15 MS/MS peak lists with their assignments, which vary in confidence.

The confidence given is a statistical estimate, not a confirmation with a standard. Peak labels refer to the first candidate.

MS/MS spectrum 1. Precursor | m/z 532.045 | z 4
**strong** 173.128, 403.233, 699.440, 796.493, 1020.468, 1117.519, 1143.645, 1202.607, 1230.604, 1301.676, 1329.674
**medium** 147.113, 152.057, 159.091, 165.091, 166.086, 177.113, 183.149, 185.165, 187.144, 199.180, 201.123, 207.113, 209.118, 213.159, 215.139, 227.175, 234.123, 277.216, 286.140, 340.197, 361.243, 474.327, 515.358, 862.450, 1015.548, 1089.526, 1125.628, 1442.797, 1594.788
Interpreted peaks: 147.113 y1, 361.243 y3, 474.327 y4, 699.440 y6, 796.493 y7, 1442.797 y13, 213.159 b2, 1020.468 b9, 1117.519 b10, 1230.604 b11, 1329.674 b12, 185.165 a2, 1089.526 a10, 1202.607 a11, 1301.676 a12, 187.144 internal LT-CO, 215.139 internal LT
Leading candidate: LVNQEVLADPLVPPQLTIK + a calcium ion in place of two protons (+37.947 Da) (site open)
Match confidence: strong
Competing matches: none in contention

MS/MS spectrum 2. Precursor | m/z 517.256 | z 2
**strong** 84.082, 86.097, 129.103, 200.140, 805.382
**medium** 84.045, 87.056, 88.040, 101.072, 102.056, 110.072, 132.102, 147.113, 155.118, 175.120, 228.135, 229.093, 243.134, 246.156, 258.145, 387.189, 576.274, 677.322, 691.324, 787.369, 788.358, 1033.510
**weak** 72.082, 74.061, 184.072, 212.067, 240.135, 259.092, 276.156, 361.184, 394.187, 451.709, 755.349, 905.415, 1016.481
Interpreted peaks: 147.113 y1, 905.415 y7, 258.145 b2, 387.189 b3, 129.103 y1-H2O, 240.135 b2-H2O, 1033.510 precursor, 84.045 imm. E-H2O, 84.082 imm. K-NH3, 86.097 imm. L/I, 102.056 imm. E
Leading candidate: KEEEEELK
Match confidence: weak
Competing matches: none in contention

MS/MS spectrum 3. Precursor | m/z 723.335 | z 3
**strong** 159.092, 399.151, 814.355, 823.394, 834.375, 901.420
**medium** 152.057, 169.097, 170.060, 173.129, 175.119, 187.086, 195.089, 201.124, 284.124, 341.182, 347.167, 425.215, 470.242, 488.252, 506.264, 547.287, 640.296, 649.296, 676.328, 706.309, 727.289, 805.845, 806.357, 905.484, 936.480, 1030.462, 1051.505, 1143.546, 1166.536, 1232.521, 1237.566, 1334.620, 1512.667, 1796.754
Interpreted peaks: 175.119 y1, 347.167 y3, 547.287 y5, 676.328 y6, 823.394 y7, 936.480 y8, 1051.505 y9, 1166.536 y10, 1237.566 y11, 1334.620 y12, 195.089 b2, 649.296 b6, 706.309 b7, 834.375 b8, 1232.521 b12, 169.097 internal PA, 173.129 internal SI-CO, 201.124 internal SI, 284.124 internal PAD, 399.151 internal PADD, 640.296 internal PDLQ[Deamidated]GQ
Leading candidate: GHPDLQ[Deamidated]GQPADDIFESIGDR
Match confidence: strong
Competing matches: none in contention
Chemical formula: C92H138N26O35 | Cleavages seen: 13 of 19 | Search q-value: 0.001

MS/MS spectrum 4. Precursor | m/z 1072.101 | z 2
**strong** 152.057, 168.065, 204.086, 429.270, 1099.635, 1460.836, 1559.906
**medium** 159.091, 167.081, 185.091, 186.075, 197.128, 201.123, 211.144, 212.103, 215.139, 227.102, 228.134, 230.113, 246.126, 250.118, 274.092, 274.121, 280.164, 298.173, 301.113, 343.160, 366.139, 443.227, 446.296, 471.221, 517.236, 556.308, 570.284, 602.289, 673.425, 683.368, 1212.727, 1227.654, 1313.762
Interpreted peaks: 446.296 y4, 673.425 y6, 1099.635 y10, 1212.727 y11, 1313.762 y12, 1460.836 y13, 1559.906 y14, 228.134 b2, 471.221 b5, 683.368 b7, 429.270 y4-NH3, 443.227 a5, 301.113 internal NGQ[Deamidated], 343.160 internal DQV
Leading candidate: LNGQ[Deamidated]GLVFTLPLTDQVSVIK
Match confidence: weak
Competing matches: LN[Deamidated]GQGLVFTLPLTDQVSVIK - very weak
Localization is not certain.

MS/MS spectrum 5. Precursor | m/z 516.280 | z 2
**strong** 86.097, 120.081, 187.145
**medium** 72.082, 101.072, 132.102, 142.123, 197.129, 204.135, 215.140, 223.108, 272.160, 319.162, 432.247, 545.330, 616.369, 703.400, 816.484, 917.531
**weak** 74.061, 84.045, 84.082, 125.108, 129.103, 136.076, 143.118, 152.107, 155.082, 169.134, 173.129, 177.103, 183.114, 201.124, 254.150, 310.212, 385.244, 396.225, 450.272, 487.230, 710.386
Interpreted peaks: 223.108 y2, 155.082 b2, 396.225 b4, 710.386 b7, 72.082 imm. V, 84.045 imm. Q-NH3, 86.097 imm. L/I, 101.072 imm. Q, 120.081 imm. F
Leading candidate: GPLQSVQVFG
Match confidence: weak
Competing matches: none in contention

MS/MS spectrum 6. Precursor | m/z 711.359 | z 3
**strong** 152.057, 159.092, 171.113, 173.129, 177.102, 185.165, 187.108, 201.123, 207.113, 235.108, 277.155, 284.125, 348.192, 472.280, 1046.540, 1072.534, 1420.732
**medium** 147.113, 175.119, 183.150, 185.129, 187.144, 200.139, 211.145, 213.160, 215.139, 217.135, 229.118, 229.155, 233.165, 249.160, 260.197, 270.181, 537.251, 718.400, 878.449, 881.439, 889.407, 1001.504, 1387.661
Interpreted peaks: 147.113 y1, 537.251 y5, 878.449 y8, 1046.540 y10, 171.113 b2
Leading candidate: GILDADLDSSVPADIISSTDK
Match confidence: strong
Competing matches: none in contention
Chemical formula: C90H150N22O37 | Cleavages seen: 5 of 20 | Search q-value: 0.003

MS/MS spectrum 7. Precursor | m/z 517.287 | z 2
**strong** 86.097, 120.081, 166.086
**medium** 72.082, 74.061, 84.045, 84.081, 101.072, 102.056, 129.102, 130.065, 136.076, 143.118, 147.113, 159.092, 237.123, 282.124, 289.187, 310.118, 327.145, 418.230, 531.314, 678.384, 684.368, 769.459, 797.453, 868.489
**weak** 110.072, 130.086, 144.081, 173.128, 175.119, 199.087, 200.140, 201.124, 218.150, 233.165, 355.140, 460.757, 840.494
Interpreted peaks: 166.086 y1, 237.123 y2, 684.368 b6, 797.453 b7, 868.489 b8, 769.459 a7, 840.494 a8, 84.045 imm. E-H2O, 86.097 imm. L/I, 102.056 imm. E, 120.081 imm. F
Leading candidate: DRLEGLLAF
Match confidence: weak
Competing matches: none in contention

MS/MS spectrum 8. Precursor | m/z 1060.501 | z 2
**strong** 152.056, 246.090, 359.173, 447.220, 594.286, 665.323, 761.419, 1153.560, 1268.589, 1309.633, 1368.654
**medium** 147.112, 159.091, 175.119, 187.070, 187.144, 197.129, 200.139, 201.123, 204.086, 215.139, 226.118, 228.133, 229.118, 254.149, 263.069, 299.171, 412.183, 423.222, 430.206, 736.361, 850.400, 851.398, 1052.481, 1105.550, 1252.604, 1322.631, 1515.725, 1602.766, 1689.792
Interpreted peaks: 147.112 y1, 423.222 y3, 761.419 y6, 1105.550 y9, 1252.604 y10, 1309.633 y11, 187.070 b2
Leading candidate: DALDM[Oxidation]TFGFTDQPQLFEK selected as M+1
Match confidence: strong
Competing matches: none in contention
Chemical formula: C95H139N21O32S | Cleavages seen: 7 of 17 | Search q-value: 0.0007

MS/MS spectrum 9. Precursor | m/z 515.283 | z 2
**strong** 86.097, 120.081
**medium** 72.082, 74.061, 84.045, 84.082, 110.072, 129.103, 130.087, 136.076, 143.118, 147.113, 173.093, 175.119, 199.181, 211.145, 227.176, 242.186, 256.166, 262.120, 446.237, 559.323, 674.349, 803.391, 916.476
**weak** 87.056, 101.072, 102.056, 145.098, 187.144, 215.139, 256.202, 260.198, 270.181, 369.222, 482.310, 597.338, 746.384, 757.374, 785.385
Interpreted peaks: 147.113 y1, 446.237 y5, 559.323 y6, 674.349 y7, 803.391 y8, 916.476 y9, 227.176 b2, 129.103 y1-H2O, 130.087 y1-NH3, 785.385 y8-H2O, 199.181 a2, 84.045 imm. E-H2O, 84.082 imm. K-NH3, 86.097 imm. L/I, 101.072 imm. Q, 102.056 imm. E
Leading candidate: ILEDIGGGQK
Match confidence: very strong
Competing matches: none in contention
Chemical formula: C44H76N12O16 | Cleavages seen: 6 of 9 | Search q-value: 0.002

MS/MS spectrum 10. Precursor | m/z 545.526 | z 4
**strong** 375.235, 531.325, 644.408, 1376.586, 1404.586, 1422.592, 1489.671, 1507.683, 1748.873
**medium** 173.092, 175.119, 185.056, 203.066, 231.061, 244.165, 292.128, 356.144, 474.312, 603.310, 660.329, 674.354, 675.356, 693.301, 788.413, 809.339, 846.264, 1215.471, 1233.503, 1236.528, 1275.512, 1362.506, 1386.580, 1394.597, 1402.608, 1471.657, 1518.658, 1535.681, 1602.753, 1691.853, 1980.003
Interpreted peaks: 175.119 y1, 375.235 y3, 531.325 y5, 644.408 y6, 1422.592 b14, 1535.681 b15, 1404.586 b14-H2O, 1518.658 b15-NH3, 1394.597 a14, 1507.683 a15
Leading candidate: EASVTPSNLWGGQGLLGVSIR + a calcium ion in place of two protons (+37.947 Da) (site open)
Match confidence: weak
Competing matches: none in contention

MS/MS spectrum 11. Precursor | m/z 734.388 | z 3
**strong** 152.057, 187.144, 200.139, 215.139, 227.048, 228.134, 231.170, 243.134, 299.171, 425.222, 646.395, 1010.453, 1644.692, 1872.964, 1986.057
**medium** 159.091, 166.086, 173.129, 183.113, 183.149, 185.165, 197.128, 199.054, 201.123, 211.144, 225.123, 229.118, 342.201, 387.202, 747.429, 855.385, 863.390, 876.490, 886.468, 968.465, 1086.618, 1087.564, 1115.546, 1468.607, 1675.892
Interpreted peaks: 646.395 y6, 747.429 y7, 876.490 y8, 1086.618 y10, 243.134 b2, 855.385 b7, 968.465 b8, 1115.546 b9, 225.123 b2-H2O, 215.139 a2, 387.202 internal PAFA
Leading candidate: ELFVQSEIFPLETPAFAIK with a sodium ion in place of a proton (+21.982 Da); the site is not settled
Match confidence: weak
Competing matches: none in contention

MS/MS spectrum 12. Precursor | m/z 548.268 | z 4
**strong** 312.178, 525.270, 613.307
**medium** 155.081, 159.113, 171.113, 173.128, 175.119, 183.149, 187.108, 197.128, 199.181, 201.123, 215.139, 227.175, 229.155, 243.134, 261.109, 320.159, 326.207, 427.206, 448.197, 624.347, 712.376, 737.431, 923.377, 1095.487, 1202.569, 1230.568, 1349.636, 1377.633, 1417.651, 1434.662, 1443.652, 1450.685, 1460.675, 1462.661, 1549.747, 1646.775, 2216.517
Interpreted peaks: 175.119 y1, 312.178 y2, 427.206 y3, 613.307 y5, 712.376 y6, 923.377 b8, 1230.568 b11, 1377.633 b12, 1460.675 b13-H2O, 1646.775 b15-H2O, 1202.569 a11, 1349.636 a12, 159.113 internal VS-CO, 173.128 internal SI-CO, 187.108 internal VS, 199.181 internal II-CO, 201.123 internal SI, 227.175 internal II
Leading candidate: NNEDVSIIPPLFTVSVDHR with a calcium ion in place of two protons (+37.947 Da) (unlocalised)
Match confidence: weak
Competing matches: none in contention

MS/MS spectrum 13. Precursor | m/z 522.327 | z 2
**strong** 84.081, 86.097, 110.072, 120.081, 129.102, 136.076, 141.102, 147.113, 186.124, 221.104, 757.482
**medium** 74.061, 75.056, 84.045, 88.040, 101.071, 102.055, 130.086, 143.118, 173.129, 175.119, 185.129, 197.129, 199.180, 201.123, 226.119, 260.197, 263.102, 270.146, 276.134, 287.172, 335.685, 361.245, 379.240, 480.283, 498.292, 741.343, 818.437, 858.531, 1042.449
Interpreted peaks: 147.113 y1, 260.197 y2, 361.245 y3, 757.482 y7, 858.531 y8, 186.124 b1, 287.172 b2, 129.102 y1-H2O, 130.086 y1-NH3, 270.146 b2-NH3, 173.129 internal VT-CO, 197.129 internal PV, 201.123 internal VT, 498.292 internal PVTVT, 74.061 imm. T, 84.081 imm. K-NH3, 86.097 imm. L/I
Leading candidate: [Carbamidomethyl]-KTPVTVTLK
Match confidence: moderate
Competing matches: K[Carbamidomethyl]TPVTVTLK - very weak
Localization is not certain.

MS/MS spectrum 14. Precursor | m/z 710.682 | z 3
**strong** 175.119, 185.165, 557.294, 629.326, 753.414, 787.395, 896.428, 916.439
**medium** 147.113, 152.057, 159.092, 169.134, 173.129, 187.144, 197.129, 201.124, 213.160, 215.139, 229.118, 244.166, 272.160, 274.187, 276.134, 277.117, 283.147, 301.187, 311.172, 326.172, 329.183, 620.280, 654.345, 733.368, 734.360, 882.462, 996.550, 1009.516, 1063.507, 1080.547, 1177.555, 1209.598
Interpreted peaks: 175.119 y1, 274.187 y2, 629.326 y5, 787.395 y7, 916.439 y8, 1063.507 y9, 1177.555 y10, 272.160 b2, 329.183 b3, 557.294 b5, 654.345 b6, 753.414 b7, 882.462 b8, 311.172 b3-H2O, 244.166 a2, 301.187 a3, 169.134 internal PV-CO, 197.129 internal PV, 201.124 internal LD-CO, 229.118 internal LD, 277.117 internal FE, 326.172 internal LDP
Leading candidate: [Carbamidomethyl]-ITGLDPVEANFEGTPEEVR
Match confidence: moderate
Competing matches: none in contention

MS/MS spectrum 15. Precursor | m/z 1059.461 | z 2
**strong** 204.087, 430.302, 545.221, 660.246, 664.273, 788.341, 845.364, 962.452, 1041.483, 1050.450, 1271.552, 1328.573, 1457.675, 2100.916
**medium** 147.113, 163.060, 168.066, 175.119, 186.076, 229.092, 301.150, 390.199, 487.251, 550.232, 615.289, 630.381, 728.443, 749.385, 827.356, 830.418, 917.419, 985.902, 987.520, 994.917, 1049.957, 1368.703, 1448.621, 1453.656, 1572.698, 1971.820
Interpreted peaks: 147.113 y1, 390.199 y3, 550.232 y4, 664.273 y5, 917.419 y8, 1271.552 y11, 1328.573 y12, 301.150 b3, 545.221 b5, 660.246 b6, 788.341 b7, 845.364 b8, 985.902 y18-NH3(2+), 827.356 b8-H2O
Leading candidate: KGDEDDKGPPC[Carbamidomethyl]GPVNC[Carbamidomethyl]NEK selected as M+2
Match confidence: very strong
Competing matches: none in contention
Chemical formula: C84H134N26O34S2 | Cleavages seen: 10 of 18 | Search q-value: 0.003

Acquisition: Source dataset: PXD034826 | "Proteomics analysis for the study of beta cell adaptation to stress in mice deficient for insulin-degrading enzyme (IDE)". This sample is of Mus musculus origin. The study asks how deficiency of insulin-degrading enzyme (IDE) affects protein homeostasis and the unfolded protein response in pancreatic beta cells. Islets from three IDE knockout and three wild-type non-obese diabetic (NOD) mice were compared by label-free proteomics, each sample injected three times. Digestion enzyme: trypsin. Measured on timsTOF. Processing: isotope clusters collapsed and converted to charge 1; other peaks left as measured.